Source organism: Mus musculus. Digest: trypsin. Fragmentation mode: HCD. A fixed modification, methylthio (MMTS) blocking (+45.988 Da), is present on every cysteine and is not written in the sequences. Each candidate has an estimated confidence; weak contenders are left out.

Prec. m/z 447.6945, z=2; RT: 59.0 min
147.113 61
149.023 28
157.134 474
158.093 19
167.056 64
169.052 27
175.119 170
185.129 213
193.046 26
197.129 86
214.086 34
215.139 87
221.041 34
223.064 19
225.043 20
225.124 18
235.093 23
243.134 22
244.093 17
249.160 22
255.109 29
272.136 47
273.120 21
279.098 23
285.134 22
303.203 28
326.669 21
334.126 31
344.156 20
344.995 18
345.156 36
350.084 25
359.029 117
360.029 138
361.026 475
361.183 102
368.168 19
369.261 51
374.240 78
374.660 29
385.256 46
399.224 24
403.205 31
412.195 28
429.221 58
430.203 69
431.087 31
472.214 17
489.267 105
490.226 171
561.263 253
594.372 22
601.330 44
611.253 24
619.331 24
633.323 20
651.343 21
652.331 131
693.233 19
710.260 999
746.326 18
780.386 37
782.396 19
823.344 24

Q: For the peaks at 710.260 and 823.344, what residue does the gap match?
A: A residue mass of 113.084, that of leucine or isoleucine (L/I), matches the observed gap of 113.084.

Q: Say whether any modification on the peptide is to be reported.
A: Negative.

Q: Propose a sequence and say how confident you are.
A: ALCAEADR (prob. 0.99)

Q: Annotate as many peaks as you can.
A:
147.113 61 unassigned
149.023 28 unassigned
157.134 474 a2
158.093 19 y1-NH3
167.056 64 unassigned
169.052 27 unassigned
175.119 170 y1
185.129 213 b2
193.046 26 int. CA-CO
197.129 86 unassigned
214.086 34 unassigned
215.139 87 unassigned
221.041 34 int. CA
223.064 19 unassigned
225.043 20 unassigned
225.124 18 unassigned
235.093 23 unassigned
243.134 22 unassigned
244.093 17 unassigned
249.160 22 unassigned
255.109 29 unassigned
272.136 47 y2-H2O
273.120 21 y2-NH3
279.098 23 unassigned
285.134 22 unassigned
303.203 28 unassigned
326.669 21 unassigned
334.126 31 b3
344.156 20 y3-NH3
344.995 18 unassigned
345.156 36 unassigned
350.084 25 int. CAE
359.029 117 unassigned
360.029 138 unassigned
361.026 475 unassigned
361.183 102 y3
368.168 19 unassigned
369.261 51 unassigned
374.240 78 unassigned
374.660 29 unassigned
385.256 46 unassigned
399.224 24 unassigned
403.205 31 unassigned
412.195 28 unassigned
429.221 58 unassigned
430.203 69 unassigned
431.087 31 unassigned
472.214 17 y4-H2O
489.267 105 unassigned
490.226 171 y4
561.263 253 y5
594.372 22 unassigned
601.330 44 unassigned
611.253 24 unassigned
619.331 24 unassigned
633.323 20 unassigned
651.343 21 unassigned
652.331 131 unassigned
693.233 19 y6-NH3
710.260 999 y6
746.326 18 unassigned
780.386 37 unassigned
782.396 19 unassigned
823.344 24 y7
Probable second peptide in the scan: ELYDAGVK (2+), giving y1 147.113, b2 243.134, y3 303.203, y4 374.240, y5 489.267, y6 652.331